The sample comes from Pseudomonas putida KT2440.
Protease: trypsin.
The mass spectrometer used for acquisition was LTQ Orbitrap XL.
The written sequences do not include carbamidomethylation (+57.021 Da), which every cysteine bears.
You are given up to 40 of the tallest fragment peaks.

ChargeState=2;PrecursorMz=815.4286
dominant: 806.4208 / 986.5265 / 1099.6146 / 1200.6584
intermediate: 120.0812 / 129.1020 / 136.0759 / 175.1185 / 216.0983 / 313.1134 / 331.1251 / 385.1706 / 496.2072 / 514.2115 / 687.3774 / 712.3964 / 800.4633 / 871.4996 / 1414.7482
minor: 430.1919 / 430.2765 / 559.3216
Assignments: 175.12 y1 +R, 430.28 y4 +ALA, 559.32 y5 +E, 687.38 y6 +Q, 800.46 y7 +L, 871.50 y8 +A, 986.53 y9 +D, 1099.61 y10 +L, 1200.66 y11 +T, 1414.75 y13 +DV, 216.10 b2 +QS, 331.13 b3 +D, 430.19 b4 +V, 313.11 b3-18, 514.21 b5-17, 806.42 parent-18^2
Rank 1: QSDVTLDALQEALAR
P(correct): 99%
Other contenders: -
PTMs: none
Theoretical neutral mass: 1628.8370 Da
Precursor error: +3.5 ppm
Intensity explained: 84%
Bond coverage: 11 of 14
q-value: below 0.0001
Taxon: Pseudomonas putida
Order not shown by the fragments: Q1-S2, A12-A14